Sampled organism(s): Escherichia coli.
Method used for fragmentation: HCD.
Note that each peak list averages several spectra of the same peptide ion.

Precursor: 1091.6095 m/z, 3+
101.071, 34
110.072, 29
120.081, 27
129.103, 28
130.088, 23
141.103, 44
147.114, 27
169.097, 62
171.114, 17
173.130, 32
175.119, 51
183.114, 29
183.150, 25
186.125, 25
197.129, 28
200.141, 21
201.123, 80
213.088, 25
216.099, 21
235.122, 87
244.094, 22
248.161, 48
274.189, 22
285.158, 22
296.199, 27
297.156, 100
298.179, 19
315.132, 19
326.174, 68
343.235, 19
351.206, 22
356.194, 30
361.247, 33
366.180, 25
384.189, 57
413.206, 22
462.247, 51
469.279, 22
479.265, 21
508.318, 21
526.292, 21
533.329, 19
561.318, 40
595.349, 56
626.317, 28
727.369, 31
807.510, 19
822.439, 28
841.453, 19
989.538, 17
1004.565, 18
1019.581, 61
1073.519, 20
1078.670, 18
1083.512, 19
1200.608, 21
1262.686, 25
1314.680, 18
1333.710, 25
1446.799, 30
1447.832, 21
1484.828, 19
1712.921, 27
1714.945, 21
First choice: ISLPAQSLETLIPHVQVIANEPDLVSFLTK
Match confidence: fairly confident
Other contenders: none close
PTMs: none; Molecular formula: C150H246N36O45; Monoisotopic mass: 3271.8068 Da; Matched intensity: 53%; Source protein: Adenosine deaminase (add, P22333); Location: 33-62; Species: Escherichia coli
Peak assignments:
297.156	internal PAQ
201.123	b2
326.174	internal PDL
1019.581	y9
384.189	internal PAQS
595.349	y5
462.247	internal PHVQ
248.161	y2
561.318	internal PHVQV
101.071	imm. Q
361.247	y3
173.130	a2
1446.799	y13
183.114	b2-H2O
110.072	imm. H
626.317	internal PAQSLE
129.103	y1-H2O
120.081	imm. F
296.199	b3-H2O
147.114	y1
1262.686	y11
1333.710	y12
130.088	y1-NH3
508.318	y4
298.179	y5(2+)
807.510	y7
343.235	y3-H2O
315.132	internal ANE